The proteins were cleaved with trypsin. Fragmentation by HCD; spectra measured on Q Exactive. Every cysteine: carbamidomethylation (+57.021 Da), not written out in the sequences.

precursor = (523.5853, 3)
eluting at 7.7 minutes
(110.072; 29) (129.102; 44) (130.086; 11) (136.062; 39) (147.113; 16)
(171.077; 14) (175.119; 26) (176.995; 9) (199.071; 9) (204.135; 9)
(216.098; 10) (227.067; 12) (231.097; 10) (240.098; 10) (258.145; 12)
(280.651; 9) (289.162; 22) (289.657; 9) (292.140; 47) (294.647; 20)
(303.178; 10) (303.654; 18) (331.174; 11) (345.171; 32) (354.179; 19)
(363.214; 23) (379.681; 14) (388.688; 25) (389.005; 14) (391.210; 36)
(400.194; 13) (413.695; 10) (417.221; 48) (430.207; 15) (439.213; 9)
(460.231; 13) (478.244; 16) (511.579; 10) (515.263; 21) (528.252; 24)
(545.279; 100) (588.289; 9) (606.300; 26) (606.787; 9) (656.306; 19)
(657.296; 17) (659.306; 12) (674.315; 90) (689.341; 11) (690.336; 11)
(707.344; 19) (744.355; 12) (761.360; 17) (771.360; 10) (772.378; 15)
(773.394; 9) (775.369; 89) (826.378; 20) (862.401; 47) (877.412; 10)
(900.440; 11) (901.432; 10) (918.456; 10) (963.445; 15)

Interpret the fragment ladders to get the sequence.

For the precursor at m/z 523.5853 in charge state 3+, the neutral mass is 1567.734 Da.

y ladder, starting at 19.018 for water plus a proton, read from the C-terminus:
y1 175.119: +156.101 = R
y2 289.162: +114.043 = N
y3 417.221: +128.059 = Q
y4 545.279: +128.058 = Q
y5 674.315: +129.036 = E
y6 775.369: +101.054 = T
y7 862.401: +87.032 = S
y8 963.445: +101.044 = T
From the last y ion to the whole peptide (MH+): 605.30 = a gap of unknown composition

Beginning at a proton (1.007), read the b ions from the N-terminus:
b(n) 292.140: +291.133 = a gap that could be Q + Y
b(n) 391.210: +99.070 = V
b(n) 478.244: +87.034 = S
b(n) 606.300: +128.056 = Q
b(n) 707.344: +101.044 = T

Result: (291.133 Da)VSQTSTEQQNR, incomplete where a mass is shown.

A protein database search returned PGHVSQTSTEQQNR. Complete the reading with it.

291.133 Da is PGH, whose residues add up to 291.133.
Peptide mass: 1567.734 Da (calculated).

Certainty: very high
Peak assignments:
  175.119 y1
  289.162 y2
  417.221 y3
  545.279 y4
  674.315 y5
  775.369 y6
  862.401 y7
  963.445 y8
  292.140 b3
  391.210 b4
  478.244 b5
  606.300 b6
  303.654 b6(2+)
  707.344 b7
  354.179 b7(2+)
  400.194 y3-NH3
  528.252 y4-NH3
  656.306 y5-H2O
  657.296 y5-NH3
  460.231 b5-H2O
  588.289 b6-H2O
  294.647 b6-H2O(2+)
  689.341 b7-H2O
  345.171 b7-H2O(2+)
  388.688 b8-H2O(2+)
  877.412 b9-H2O
  439.213 b9-H2O(2+)
  363.214 a4
  216.098 int. SQ
  231.097 int. TE
  110.072 immonium H